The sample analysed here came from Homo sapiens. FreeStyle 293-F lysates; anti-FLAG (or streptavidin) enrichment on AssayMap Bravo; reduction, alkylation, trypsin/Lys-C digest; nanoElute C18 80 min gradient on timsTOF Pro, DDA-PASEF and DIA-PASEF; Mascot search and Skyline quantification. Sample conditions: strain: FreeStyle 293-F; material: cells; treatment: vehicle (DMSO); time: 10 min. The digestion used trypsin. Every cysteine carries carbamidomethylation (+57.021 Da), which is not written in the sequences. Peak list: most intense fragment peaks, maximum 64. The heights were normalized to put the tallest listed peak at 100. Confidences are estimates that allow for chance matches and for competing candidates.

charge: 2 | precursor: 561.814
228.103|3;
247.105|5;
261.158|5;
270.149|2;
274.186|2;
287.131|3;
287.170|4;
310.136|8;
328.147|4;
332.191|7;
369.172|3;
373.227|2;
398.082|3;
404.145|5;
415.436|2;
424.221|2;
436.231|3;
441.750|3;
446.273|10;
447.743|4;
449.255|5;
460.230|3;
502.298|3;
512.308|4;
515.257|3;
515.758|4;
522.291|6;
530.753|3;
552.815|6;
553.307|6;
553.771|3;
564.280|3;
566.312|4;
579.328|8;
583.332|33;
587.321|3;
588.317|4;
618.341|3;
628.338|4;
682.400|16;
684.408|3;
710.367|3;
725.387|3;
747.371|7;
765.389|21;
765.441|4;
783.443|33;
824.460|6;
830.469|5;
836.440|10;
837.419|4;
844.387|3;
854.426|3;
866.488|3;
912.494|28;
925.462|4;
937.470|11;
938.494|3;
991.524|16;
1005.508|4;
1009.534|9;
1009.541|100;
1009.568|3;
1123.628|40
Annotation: 274.186: y(2) +VR, 446.273: y(4) +TA, 583.332: y(5) +H, 682.400: y(6) +V, 783.443: y(7) +T, 912.494: y(8) +E, 1009.541: y(9) +P, 566.312: y(5)-NH3, 765.441: y(7)-H2O, 447.743: y(8)-H2O++, 991.524: y(9)-H2O, 522.291: b(5)-H2O, 552.815: p-H2O++, 553.307: p-NH3++, 564.280: int. PETVH
Suggested sequence: LPETVHTAVR
Probability: 0.99
Also possible: n/a
Elemental formula: C49H83N15O15; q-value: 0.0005